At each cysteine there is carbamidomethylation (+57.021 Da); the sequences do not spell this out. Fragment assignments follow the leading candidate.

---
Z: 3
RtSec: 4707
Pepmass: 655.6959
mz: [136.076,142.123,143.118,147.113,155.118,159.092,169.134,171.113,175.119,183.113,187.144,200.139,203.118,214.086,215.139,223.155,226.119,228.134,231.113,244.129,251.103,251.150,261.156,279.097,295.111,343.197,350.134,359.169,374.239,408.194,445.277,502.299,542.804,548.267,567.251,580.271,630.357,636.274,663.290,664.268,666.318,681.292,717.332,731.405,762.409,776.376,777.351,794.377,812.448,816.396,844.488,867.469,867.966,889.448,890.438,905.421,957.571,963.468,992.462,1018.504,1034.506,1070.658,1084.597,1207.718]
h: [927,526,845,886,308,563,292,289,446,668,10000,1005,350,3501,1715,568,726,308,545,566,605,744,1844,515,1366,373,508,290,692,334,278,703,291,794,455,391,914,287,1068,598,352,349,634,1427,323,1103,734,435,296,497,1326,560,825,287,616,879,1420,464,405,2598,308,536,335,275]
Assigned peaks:
m/z 147.113: y1
m/z 261.156: y2
m/z 374.239: y3
m/z 445.277: y4
m/z 502.299: y5
m/z 630.357: y7
m/z 731.405: y8
m/z 844.488: y9
m/z 957.571: y10
m/z 1070.658: y11
m/z 1207.718: y12
m/z 762.409: y15++
m/z 215.139: b2
m/z 343.197: b3
m/z 244.129: y2-NH3
m/z 867.469: y17-NH3++
m/z 187.144: a2
m/z 200.139: int QV-CO
m/z 223.155: int HI-CO
m/z 228.134: int QV
m/z 251.150: int HI
m/z 867.966: y17-NH3++ isotope
Possible peptides: {"TIQVDNSHIILTGAGALNK": "99%"}
Modifications: none
Precursor mass error: -1.6 ppm
Share of listed intensity explained: 50%
Order not shown by the fragments: T1-I2, D5-S7, G13-A14

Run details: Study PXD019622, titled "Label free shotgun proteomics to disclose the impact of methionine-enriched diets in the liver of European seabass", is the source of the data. Source species: Dicentrarchus labrax. Experimental condition: material: liver; time: 85 days of feeding. The digest was prepared with trypsin. MS instrument: Q Exactive.